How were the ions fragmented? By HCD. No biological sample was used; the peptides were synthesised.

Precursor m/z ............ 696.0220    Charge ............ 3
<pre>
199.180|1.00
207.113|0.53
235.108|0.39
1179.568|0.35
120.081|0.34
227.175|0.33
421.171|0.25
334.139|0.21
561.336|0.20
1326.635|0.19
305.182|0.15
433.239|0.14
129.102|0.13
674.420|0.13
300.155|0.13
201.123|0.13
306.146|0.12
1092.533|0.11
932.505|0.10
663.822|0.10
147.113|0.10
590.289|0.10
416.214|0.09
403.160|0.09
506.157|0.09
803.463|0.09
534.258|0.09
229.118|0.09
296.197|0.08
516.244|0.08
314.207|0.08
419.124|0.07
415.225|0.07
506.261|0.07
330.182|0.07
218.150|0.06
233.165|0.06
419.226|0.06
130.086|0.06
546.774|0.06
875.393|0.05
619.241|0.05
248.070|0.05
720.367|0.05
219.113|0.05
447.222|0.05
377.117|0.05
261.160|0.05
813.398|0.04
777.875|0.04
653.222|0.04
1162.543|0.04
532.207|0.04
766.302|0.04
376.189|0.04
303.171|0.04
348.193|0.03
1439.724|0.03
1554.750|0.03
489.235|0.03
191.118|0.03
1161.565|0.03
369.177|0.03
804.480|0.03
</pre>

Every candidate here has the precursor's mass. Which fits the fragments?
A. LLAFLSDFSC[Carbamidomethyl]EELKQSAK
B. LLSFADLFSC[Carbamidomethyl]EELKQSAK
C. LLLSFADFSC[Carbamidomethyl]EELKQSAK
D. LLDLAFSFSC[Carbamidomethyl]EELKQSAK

B
b and y ion matches: 15 for A, 21 for B, 15 for C and 15 for D.

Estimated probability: 99%
Peaks accounted for: 147.113 = y_1+, 218.150 = y_2+, 305.182 = y_3+, 433.239 = y_4+, 561.336 = y_5+, 674.420 = y_6+, 803.463 = y_7+, 932.505 = y_8+, 1092.533 = y_9+, 546.774 = y_9++, 1179.568 = y_10+, 590.289 = y_10++, 1326.635 = y_11+, 663.822 = y_11++, 1439.724 = y_12+, 720.367 = y_12++, 1554.750 = y_13+, 777.875 = y_13++, 813.398 = y_14++, 227.175 = b_2+, 314.207 = b_3+, 129.102 = y_1-H2O+, 130.086 = y_1-NH3+, 201.123 = y_2-NH3+, 416.214 = y_4-NH3+, 1161.565 = y_10-H2O+, 1162.543 = y_10-NH3+, 296.197 = b_3-H2O+, 199.180 = a_2+, 191.118 = int FA-CO, 207.113 = int SF-CO, 219.113 = int FA, 229.118 = int DL, 233.165 = int LF-CO, 235.108 = int SF, 248.070 = int SC[Carbamidomethyl], 261.160 = int LF, 300.155 = int ADL, 306.146 = int SFA, 330.182 = int LSF-H2O, 334.139 = int FAD, 348.193 = int LSF, 376.189 = int DLF, 419.124 = int C[Carbamidomethyl]EE, 419.226 = int LSFA, 421.171 = int SFAD, 447.222 = int FADL, 506.157 = int SC[Carbamidomethyl]EE, 532.207 = int C[Carbamidomethyl]EEL, 120.081 = imm(F)